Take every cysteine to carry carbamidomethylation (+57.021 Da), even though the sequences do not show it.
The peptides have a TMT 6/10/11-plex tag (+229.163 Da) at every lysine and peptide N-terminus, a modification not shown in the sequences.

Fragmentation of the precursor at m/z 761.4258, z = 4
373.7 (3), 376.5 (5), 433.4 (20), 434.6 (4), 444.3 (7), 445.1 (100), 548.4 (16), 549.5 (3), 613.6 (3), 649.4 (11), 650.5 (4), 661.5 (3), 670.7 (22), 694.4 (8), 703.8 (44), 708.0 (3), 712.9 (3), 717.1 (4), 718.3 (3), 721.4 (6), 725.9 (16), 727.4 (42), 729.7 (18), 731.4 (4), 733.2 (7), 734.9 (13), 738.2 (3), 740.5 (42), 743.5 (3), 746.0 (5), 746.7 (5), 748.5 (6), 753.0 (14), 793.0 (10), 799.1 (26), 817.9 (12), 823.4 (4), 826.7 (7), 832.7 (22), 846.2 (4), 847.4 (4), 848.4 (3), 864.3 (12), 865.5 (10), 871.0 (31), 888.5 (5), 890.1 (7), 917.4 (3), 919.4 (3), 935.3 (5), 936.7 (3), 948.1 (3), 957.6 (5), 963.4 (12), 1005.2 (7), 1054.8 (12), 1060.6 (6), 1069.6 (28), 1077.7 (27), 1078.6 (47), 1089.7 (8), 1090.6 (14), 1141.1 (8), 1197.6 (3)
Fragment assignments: 376.5 is y_1; 433.4 is y_2; 548.4 is y_3; 649.4 is y_4; 864.3 is y_6; 888.5 is b_3; 445.1 is b_3(2+); 817.9 is b_7(2+); 1005.2 is b_11(2+); 670.7 is b_11(3+); 1054.8 is b_12(2+); 703.8 is b_12(3+); 1090.6 is b_13(2+); 727.4 is b_13(3+); 1141.1 is b_14(2+); 799.1 is b_15(3+); 832.7 is b_16(3+); 871.0 is b_17(3+); 434.6 is y_2 13C; 549.5 is y_3 13C; 650.5 is y_4 13C
Peptide: KWDPYKQGFGNVATNTDGK (99%)
Monoisotopic mass: 3041.6746 Da | Explained intensity: 53% | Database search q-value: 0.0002 | Source protein: Fibrinogen beta chain (FGB, P02675) | Organism: Homo sapiens

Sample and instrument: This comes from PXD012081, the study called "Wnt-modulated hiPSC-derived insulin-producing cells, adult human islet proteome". organism=Homo sapiens. The peptides result from digestion with trypsin. Fragmentation by CID; spectra measured on Orbitrap Fusion. Low-resolution MS/MS; allow 0.5 m/z on fragment masses.